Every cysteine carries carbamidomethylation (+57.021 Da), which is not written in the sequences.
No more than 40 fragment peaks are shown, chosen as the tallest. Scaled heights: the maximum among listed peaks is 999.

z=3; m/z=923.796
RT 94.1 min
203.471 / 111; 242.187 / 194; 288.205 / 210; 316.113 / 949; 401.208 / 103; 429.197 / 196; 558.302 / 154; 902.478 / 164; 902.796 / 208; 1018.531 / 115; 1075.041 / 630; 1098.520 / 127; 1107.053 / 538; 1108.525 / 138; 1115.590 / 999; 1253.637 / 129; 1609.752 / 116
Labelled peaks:
288.205,y2 +LR
1018.531,y8
1115.590,y9 +P
558.302,y9++
1107.053,y18++
316.113,b3 +DAE
429.197,b4 +I
1098.520,y18-NH3++
242.187,int(IK)
First choice: DAEIKPM[+15.9949]VNQVEFHPCLTQVELR
Reliability: highly likely
Mods: oxidation on M7
Molecular formula: C120H193N33O38S2
Calculated mass: 2768.3626 Da
Intensity explained: 69%
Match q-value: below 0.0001
Protein: Glyoxal/methylglyoxal reductase (BATR1942_14645, A0ABM5M157)
Protein positions: 154-176
Precursor neutral mass: 2768.366 Da
Order taken from the database: D1-E3, P6-H14, C16-E21, L22-R23

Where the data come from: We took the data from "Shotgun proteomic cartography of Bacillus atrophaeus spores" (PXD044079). The origin of the sample is Bacillus atrophaeus ATCC 9372. Recorded for this sample: strain: ATCC 9372; material: spores; extract: SDS-PAGE single band, trypsin digest. The protease used was trypsin. Instrument | Q Exactive HF.